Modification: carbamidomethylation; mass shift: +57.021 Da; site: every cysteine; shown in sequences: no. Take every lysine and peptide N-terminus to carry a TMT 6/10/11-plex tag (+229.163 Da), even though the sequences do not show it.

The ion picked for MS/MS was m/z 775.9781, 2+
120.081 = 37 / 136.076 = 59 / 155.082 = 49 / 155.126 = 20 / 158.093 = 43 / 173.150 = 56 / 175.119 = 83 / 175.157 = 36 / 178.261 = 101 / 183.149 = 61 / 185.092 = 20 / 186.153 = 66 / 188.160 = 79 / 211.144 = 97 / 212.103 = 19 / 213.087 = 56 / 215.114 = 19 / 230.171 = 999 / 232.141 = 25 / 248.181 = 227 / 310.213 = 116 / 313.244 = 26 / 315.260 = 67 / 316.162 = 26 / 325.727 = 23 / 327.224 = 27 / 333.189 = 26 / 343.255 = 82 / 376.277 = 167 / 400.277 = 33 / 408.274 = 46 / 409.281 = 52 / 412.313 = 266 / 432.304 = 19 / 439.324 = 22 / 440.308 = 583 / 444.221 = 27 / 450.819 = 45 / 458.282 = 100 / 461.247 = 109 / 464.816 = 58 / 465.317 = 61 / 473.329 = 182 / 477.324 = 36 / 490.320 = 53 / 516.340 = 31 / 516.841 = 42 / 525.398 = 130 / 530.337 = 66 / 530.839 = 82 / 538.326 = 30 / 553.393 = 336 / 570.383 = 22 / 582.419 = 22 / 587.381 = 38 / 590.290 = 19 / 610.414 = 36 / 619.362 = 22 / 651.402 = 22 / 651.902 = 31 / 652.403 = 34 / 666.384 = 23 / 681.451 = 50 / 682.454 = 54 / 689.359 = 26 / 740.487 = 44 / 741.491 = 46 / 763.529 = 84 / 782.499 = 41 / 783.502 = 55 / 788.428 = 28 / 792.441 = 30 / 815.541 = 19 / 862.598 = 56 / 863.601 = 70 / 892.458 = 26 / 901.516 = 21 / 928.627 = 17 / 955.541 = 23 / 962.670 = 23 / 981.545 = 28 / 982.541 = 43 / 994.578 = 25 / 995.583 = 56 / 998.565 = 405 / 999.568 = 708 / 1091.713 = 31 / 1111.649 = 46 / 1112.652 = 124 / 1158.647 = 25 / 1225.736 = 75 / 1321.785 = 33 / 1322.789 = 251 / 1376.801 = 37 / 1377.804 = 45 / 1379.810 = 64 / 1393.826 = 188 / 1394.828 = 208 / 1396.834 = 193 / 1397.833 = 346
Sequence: PLIPIVVEQTGR, secure
Chemical formula: C68[13C]4H124N17[15N]O19; Source protein: ATP-dependent Clp protease proteolytic subunit (Clpp, G3HCK3); Position in protein: 53-64; Species: Cricetulus griseus; Measured neutral mass: 1549.942 Da; Specificity: one end was not made by the enzyme; Residues the ladder does not order: none
Peak identities:
  158.093 y1-NH3
  175.119 y1
  215.114 y2-NH3
  230.171 intact tag
  232.141 y2
  310.213 int. PIV
  316.162 y3-NH3
  327.224 b1
  333.189 y3
  409.281 int. PIVV
  412.313 a2
  440.308 b2
  444.221 y4-NH3
  461.247 y4
  525.398 a3
  538.326 int. PIVVE
  553.393 b3
  590.290 y5
  666.384 int. PIVVEQ
  689.359 y6
  763.529 b5
  788.428 y7
  862.598 b6
  901.516 y8
  981.545 y9-NH3
  998.565 y9
  1111.649 y10

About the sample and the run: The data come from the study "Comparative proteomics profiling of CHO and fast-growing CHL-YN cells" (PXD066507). The sample analysed here came from Cricetulus griseus. Recorded for this sample: tmt channels: CHO-K1-IgG cells, CHL-YN-IgG cells, lung tissue (triplicates); fraction: 24. The digesting enzyme was trypsin. Tandem mass spectra were obtained on Orbitrap Fusion Lumos by means of HCD fragmentation.